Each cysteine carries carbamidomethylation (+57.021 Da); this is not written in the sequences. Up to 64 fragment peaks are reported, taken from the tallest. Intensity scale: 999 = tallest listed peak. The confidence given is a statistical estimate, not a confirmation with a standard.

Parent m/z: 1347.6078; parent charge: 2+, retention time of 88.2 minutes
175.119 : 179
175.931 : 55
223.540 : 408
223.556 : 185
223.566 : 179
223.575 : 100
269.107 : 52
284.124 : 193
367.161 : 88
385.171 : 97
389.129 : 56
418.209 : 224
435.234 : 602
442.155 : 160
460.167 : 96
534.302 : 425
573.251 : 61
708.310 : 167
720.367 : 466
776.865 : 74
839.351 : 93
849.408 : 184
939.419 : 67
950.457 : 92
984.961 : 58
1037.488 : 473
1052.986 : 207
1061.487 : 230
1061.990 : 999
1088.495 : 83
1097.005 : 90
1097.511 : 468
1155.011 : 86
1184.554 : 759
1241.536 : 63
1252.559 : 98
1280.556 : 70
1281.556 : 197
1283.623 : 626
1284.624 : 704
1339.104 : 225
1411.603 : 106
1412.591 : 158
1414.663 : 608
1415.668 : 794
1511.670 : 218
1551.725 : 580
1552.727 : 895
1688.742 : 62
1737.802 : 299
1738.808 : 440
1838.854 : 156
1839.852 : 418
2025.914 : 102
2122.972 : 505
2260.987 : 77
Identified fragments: 175.12 (y_1); 269.11 (HM internal); 284.12 (DAP internal); 385.17 (PGET internal); 389.13 (TGDD internal); 418.21 (y_3-NH3); 435.23 (y_3); 534.30 (y_4); 573.25 (b_6); 708.31 (PGETWH internal); 720.37 (y_6); 849.41 (y_7); 950.46 (y_8); 1037.49 (y_9); 1061.49 (y_18++); 1088.50 (y_19-NH3++); 1097.01 (y_19++); 1184.55 (y_10); 1252.56 (a_12); 1280.56 (b_12); 1283.62 (y_11); 1284.62 (y_11 M+1); 1339.10 (precursor-NH3++); 1411.60 (b_13); 1414.66 (y_12); 1415.67 (y_12 M+1); 1551.73 (y_13); 1552.73 (y_13 M+1); 1737.80 (y_14); 1738.81 (y_14 M+1); 1838.85 (y_15)
Top candidate: ITGDDAPGETWHMVFSTEGEVPYR - high
Modified residues: none
Precursor mass error: -2.1 ppm
Share of listed intensity explained: 66%
Residues whose order the peaks leave open: I1-D5, P7-E9, G19-E20, P22-Y23

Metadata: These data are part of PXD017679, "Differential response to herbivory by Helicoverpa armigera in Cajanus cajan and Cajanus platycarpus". This sample is of Cajanus cajan origin. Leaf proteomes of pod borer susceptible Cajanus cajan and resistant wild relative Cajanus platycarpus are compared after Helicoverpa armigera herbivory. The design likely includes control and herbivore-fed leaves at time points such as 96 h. Experimental condition: material: leaf. Proteins were cut into peptides with trypsin. Acquisition instrument: Q Exactive HF.